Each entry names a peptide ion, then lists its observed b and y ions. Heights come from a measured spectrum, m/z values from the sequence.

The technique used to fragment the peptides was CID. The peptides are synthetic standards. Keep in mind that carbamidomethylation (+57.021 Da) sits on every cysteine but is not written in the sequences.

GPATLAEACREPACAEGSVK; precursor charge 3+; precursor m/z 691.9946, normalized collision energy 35
[817.867,999] y15^2+
[782.348,430] y14^2+
[874.409,430] y16^2+
[924.933,300] y17^2+
[682.308,230] y12^2+
[717.827,230] y13^2+
[578.774,190] b11^2+
[918.435,160] y9
[960.451,160] y18^2+
[662.819,90] b13^2+
[440.250,80] b5
[459.721,80] y9^2+
[602.293,70] y11^2+
[640.330,60] b7
[511.287,50] b6
[1156.542,50] b11
[327.166,40] b4
[514.253,40] b10^2+
[627.301,40] b12^2+
[711.367,40] b8
[750.345,40] y7
[226.119,30] b3
[590.314,30] y6
[821.382,30] y8
[1047.478,30] y10
[390.235,20] y4
[742.835,20] b14^2+
[842.875,20] b16^2+
[871.398,20] b9
[964.435,20] b19^2+
[375.676,10] y7^2+
[519.277,10] y5
[778.353,10] b15^2+

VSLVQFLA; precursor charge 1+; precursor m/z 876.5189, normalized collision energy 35
[787.471,999] b7
[674.387,320] b6
[478.266,60] y4
[527.319,60] b5
[577.334,50] y5
[690.419,30] y6
[777.451,10] y7

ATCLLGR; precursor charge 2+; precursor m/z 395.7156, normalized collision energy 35
[309.673,999] y5^2+
[618.339,869] y5
[458.309,410] y4
[232.140,380] y2
[345.224,360] y3
[173.092,240] b2
[360.197,210] y6^2+
[559.291,210] b5
[446.207,150] b4
[333.123,130] b3
[175.119,30] y1
[616.312,20] b6

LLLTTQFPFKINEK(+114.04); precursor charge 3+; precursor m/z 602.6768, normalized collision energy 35
[227.175,999] b2
[340.259,230] b3
[495.274,210] y7^2+
[632.838,170] y9^2+
[773.437,170] b13^2+
[989.541,160] y7
[568.809,130] y8^2+
[261.156,120] y1
[441.307,120] b4
[504.241,60] y3
[670.413,60] b6
[542.355,50] b5
[708.916,50] b12^2+
[1136.610,50] y8
[390.198,40] y2
[617.325,40] y4
[373.214,30] y5^2+
[745.420,30] y5
[817.482,30] b7
[1365.716,20] y10
[1466.764,20] y11
[651.895,10] b11^2+
[892.489,10] y6
[1302.782,10] b11